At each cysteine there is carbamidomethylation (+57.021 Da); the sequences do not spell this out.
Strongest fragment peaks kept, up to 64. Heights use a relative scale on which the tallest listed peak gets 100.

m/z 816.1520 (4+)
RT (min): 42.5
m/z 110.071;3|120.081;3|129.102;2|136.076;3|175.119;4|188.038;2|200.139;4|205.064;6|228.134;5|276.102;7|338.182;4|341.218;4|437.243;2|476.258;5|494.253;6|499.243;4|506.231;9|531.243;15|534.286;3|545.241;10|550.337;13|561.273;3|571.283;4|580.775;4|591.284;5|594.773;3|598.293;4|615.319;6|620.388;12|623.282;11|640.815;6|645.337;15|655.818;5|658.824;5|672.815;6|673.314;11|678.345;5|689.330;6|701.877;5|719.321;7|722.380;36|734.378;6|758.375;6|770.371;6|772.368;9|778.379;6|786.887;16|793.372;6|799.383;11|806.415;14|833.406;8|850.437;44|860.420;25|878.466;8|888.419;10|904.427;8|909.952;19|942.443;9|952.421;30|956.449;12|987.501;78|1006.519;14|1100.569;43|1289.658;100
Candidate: GM(ox)ALNLQADHVGVVVFGNDSVIHQGDLVYR with a sodium ion in place of a proton (+21.982 Da); the site is not settled
Confidence: 90%
Protein match: ATP synthase subunit alpha (PPAR00522_LOCUS16928, A0A7S0V9Y1)
Explained peaks: y8 = 987.501 | y7 = 850.437 | y9 = 1100.569 | y6 = 722.380 | b9 = 952.421 | y15++ = 860.420 | y16++ = 909.952 | y14++ = 786.887 | y4 = 550.337 | b12++ = 623.282 | b10++ = 545.241 | b9-CH4SO = 888.419 | b27+++ = 942.443 | y7-NH3 = 833.406 | b3 = 276.102 | y8++ = 494.253 | y14-NH3++ = 778.379 | b13++ = 672.815 | y13++ = 758.375 | b2 = 205.064 | internal LN = 228.134 | y1 = 175.119 | y2 = 338.182 | internal LNL = 341.218 | internal LN-CO = 200.139 | b6-H2O = 598.293 | imm. F = 120.081 | b11++ = 594.773 | imm. H = 110.071 | imm. Y = 136.076 | y3 = 437.243

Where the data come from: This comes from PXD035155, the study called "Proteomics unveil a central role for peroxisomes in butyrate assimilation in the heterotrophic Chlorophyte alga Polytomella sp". Biological source: Polytomella sp. SAG 198.80. For digestion, trypsin was used. Instrument: Q Exactive HF.